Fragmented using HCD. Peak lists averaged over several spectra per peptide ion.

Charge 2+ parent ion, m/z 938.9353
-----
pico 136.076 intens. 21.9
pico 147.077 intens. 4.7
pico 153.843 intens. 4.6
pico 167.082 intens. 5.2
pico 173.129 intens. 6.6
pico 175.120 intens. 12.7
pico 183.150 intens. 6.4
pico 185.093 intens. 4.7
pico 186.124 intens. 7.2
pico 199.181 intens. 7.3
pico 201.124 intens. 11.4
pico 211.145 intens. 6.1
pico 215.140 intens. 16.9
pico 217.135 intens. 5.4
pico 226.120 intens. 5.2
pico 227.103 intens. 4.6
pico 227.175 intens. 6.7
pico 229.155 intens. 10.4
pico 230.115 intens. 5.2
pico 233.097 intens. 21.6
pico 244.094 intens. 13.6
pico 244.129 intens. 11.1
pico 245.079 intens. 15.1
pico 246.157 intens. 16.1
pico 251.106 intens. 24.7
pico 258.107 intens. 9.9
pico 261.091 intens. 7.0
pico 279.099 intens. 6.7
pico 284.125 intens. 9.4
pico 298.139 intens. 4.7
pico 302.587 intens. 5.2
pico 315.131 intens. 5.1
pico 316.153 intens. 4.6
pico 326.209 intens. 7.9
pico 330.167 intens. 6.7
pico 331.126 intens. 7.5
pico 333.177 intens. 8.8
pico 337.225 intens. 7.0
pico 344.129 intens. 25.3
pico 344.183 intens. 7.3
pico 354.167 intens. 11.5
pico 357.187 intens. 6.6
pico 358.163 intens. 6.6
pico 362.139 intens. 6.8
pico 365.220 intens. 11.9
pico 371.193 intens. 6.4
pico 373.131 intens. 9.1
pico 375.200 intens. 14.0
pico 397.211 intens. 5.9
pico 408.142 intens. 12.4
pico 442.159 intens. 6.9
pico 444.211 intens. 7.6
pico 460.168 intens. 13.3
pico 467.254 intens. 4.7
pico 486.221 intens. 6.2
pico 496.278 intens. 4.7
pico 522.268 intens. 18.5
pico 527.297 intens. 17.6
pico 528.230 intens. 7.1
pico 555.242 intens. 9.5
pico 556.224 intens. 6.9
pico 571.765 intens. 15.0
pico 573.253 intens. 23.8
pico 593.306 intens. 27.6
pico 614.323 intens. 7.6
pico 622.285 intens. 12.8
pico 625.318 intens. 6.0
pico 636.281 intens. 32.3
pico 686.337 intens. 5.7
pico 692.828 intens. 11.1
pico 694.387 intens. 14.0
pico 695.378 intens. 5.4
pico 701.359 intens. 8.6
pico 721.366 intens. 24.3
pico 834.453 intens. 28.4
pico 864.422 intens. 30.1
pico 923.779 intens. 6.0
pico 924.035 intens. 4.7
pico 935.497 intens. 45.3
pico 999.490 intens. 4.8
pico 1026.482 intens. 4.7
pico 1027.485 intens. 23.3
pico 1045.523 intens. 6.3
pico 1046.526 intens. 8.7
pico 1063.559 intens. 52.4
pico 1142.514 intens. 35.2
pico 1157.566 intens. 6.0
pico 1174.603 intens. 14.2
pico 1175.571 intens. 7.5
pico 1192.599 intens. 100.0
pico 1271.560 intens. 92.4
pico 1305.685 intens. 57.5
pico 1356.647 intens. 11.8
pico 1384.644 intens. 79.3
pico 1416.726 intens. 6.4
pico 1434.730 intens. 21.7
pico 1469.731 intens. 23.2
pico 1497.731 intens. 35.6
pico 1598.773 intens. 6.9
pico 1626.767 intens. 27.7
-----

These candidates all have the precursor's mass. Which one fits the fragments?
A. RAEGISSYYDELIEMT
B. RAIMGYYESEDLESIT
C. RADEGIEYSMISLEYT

The answer is A. Matching the b and y ions to the spectrum gives 15 for A, 0 for B and 0 for C.

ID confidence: 0.99
Matched peaks:
mz,ion
251.106,y2
357.187,b3
527.297,b5
614.323,b6
701.359,b7
864.422,b8
1027.485,b9
1142.514,b10
571.765,b10²⁺
1271.560,b11
636.281,b11²⁺
1384.644,b12
692.828,b12²⁺
1497.731,b13
1626.767,b14
233.097,y2-H2O
362.139,y3-H2O
999.490,a9
1356.647,a12
1469.731,a13
1598.773,a14
258.107,AEG internal
358.163,DEL internal
371.193,AEGI internal
408.142,YDE internal
442.159,YYD internal
136.076,imm. Y